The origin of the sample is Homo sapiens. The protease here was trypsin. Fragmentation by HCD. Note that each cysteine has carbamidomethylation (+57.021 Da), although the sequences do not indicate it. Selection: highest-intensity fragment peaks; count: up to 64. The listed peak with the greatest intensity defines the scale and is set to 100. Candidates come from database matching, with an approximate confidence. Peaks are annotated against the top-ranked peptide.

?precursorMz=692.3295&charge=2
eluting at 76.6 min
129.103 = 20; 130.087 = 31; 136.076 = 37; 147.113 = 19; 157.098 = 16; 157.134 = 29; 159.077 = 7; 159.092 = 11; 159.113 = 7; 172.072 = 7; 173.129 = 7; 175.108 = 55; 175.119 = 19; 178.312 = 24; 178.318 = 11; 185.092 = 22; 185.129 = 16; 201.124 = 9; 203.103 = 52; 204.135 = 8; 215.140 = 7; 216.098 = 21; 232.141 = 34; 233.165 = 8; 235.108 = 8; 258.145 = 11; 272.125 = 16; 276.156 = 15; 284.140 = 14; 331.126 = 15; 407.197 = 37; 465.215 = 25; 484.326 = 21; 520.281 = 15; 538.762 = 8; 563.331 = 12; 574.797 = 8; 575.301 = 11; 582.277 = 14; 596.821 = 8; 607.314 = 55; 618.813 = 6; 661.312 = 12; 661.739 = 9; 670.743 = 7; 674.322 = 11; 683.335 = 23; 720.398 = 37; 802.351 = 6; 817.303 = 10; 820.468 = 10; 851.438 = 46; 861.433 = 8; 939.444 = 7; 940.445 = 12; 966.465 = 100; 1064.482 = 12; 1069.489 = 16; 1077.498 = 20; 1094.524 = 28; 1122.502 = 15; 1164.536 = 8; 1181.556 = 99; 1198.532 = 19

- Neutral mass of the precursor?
  From (m/z − 1.00728) × 2 we get 1382.644 Da.

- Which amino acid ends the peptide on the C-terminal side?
  K = lysine.

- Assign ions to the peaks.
  y1-H2O 129.103, y1-NH3 130.087, y1 147.113, LS-CO internal 173.129, a2 175.108, b2-H2O 185.092, LS internal 201.124, b2 203.103, SQ internal 216.098, y2-H2O 258.145, b3-H2O 272.125, y2 276.156, SQD internal 331.126, y3 407.197, y4 520.281, y9-H2O++ 538.762, y10-H2O++ 582.277, y5 607.314, y6 720.398, y7 851.438, y8 966.465, y9-NH3 1077.498, y9 1094.524, y10-NH3 1164.536, y10 1181.556

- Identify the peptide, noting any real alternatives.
  1. TTSQDMLSIMEK (confidence 0.99)

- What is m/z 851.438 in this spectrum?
  Assignment for m/z 851.438: y7, i.e. the last 7 residues (MLSIMEK), charge 1+.

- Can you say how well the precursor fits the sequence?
  Theoretical m/z = 692.3284, thus error = +1.7 ppm.